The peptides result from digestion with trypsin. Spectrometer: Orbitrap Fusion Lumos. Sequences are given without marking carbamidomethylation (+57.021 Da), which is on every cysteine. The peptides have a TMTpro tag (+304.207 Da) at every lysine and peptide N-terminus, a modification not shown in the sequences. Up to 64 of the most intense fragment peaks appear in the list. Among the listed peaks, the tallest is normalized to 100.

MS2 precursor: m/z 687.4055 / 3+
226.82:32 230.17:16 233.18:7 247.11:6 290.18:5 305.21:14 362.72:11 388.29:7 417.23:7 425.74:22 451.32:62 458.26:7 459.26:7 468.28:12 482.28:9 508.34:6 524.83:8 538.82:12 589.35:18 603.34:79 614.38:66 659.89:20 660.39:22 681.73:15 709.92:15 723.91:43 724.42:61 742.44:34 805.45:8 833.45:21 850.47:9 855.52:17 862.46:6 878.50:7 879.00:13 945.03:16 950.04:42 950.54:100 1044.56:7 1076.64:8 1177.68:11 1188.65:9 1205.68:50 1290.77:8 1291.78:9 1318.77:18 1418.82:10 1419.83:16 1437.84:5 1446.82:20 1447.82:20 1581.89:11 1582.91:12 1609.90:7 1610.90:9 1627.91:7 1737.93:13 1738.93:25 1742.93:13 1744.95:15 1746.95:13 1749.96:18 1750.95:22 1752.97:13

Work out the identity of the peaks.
[(305.21, "whole tag"), (417.23, "b4-NH3++"), (425.74, "b4++"), (451.32, "y1"), (468.28, "b1"), (482.28, "b5++"), (538.82, "b6++"), (603.34, "b7++"), (614.38, "y2"), (659.89, "b8++"), (660.39, "b8++ isotope"), (681.73, "p-NH3+++"), (709.92, "y9-H2O++"), (723.91, "b9++"), (724.42, "b9++ isotope"), (742.44, "y3"), (805.45, "b10++"), (833.45, "b4-NH3"), (850.47, "b4"), (855.52, "y4"), (1076.64, "b6"), (1177.68, "a7"), (1188.65, "b7-NH3"), (1205.68, "b7"), (1290.77, "a8"), (1291.78, "a8 isotope"), (1318.77, "b8"), (1418.82, "y9-H2O"), (1419.83, "y9-H2O isotope"), (1446.82, "b9"), (1447.82, "b9 isotope"), (1581.89, "a10"), (1582.91, "a10 isotope"), (1609.90, "b10"), (1610.90, "b10 isotope")]

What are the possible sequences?
YRPEILEIQYK (prob. 0.99)

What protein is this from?
UvrABC system protein A (uvrA, Q6MRC9), residues 807 to 817.

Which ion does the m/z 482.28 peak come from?
That peak, m/z 482.28, is b5++: the first 5 residues (YRPEI), charge 2+.

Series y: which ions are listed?
y1, y2, y3 and y4.

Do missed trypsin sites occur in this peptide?
It has none.